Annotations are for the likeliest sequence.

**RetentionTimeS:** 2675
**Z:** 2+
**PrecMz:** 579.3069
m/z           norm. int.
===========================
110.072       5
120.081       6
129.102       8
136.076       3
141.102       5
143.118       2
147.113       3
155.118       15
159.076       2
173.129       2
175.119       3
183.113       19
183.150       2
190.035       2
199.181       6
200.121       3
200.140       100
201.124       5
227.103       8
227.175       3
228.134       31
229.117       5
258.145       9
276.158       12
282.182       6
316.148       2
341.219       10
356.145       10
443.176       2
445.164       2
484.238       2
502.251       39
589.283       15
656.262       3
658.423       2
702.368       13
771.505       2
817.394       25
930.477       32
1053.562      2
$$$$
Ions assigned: y1 +K = 147.113, y2 +E = 276.158, y4 +PE = 502.251, y5 +S = 589.283, y6 +L = 702.368, y7 +D = 817.394, y8 +L = 930.477, b2 +NL = 228.134, b3 +L = 341.219, y1-H2O = 129.102, y2-H2O = 258.145, y4-H2O = 484.238, a2 = 200.140, int(LS-CO) = 173.129, int(LS-H2O) = 183.113, int(LL-CO) = 199.181, int(LS) = 201.124, int(PE) = 227.103, int(LL) = 227.175, int(LD) = 229.117, int(DLS) = 316.148, int(PEE) = 356.145, int(SPEE) = 443.176
Leading candidate: NLLDLSPEEK (prob. 0.99)
Chemical formula: C50H84N12O19
Calculated monoisotopic mass: 1156.5976 Da
Precursor error: +1.4 ppm
Explained intensity: 85%
Cleavages seen: 7 of 9
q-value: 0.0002
From protein: 5,6-dihydroxyindole-2-carboxylic acid oxidase (Tyrp1, P07147)
Position in protein: 132-141
Neutral mass: 1156.599 Da
Order taken from the database: N1-L2, P7-E8

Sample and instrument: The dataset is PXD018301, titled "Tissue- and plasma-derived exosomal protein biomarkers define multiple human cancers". The study covers Homo sapiens and Mus musculus. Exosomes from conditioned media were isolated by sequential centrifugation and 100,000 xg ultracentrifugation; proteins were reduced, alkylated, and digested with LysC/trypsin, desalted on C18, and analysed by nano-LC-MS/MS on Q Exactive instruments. Recorded for this sample: strain: AsPC-1 (pancreatic cancer cell line); material: exosomes from cell culture supernatant; extract: sequential ultracentrifugation, tryptic digest. The proteins underwent trypsin digestion. Peptides were fragmented with HCD.